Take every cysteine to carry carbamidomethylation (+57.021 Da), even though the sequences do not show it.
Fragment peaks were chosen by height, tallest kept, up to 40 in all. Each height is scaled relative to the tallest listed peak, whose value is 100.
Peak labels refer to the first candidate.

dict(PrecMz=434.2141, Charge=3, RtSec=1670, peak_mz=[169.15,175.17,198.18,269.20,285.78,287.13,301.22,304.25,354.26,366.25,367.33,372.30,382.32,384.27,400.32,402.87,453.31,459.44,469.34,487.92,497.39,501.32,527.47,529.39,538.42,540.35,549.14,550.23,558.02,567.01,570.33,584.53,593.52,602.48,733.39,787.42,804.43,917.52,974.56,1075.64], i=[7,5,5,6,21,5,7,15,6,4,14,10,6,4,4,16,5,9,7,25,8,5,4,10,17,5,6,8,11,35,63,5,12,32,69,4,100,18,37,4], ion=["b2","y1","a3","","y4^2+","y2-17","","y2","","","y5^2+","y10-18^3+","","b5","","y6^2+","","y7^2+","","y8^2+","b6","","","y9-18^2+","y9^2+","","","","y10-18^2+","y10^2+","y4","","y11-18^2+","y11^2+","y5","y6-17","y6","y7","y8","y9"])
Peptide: PAGTGLAYHEER (almost certain)
Monoisotopic mass: 1299.6208 Da; Mass error: -0.2 ppm; Backbone bonds with an ion: 10 of 11; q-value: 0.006; Precursor neutral mass: 1299.620 Da; Peptide ends: one end was not made by the enzyme; Order taken from the database: H9-E10

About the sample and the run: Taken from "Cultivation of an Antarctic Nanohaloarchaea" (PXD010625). Cell pellet bead-beaten in RIPA buffer; proteins separated on 3-8% Tris-acetate gel, silver-stained, sliced by size range, reduced, alkylated, trypsin-digested in gel; nanoLC-MS/MS on Orbitrap Fusion Lumos. Sample conditions: run type: fraction series; organism: Candidatus Nanohaloarchaeum antarcticus with Halorubrum lacusprofundi (enrichment co-culture); material: cells (whole cell protein extract); extract: SDS-PAGE gel slice, in-gel trypsin digest; fraction: gel slice 175-315 kDa. Proteins were subjected to digestion with trypsin. The peptides were measured on Orbitrap Fusion Lumos. Fragment masses are of low resolution, good to about 0.5 m/z.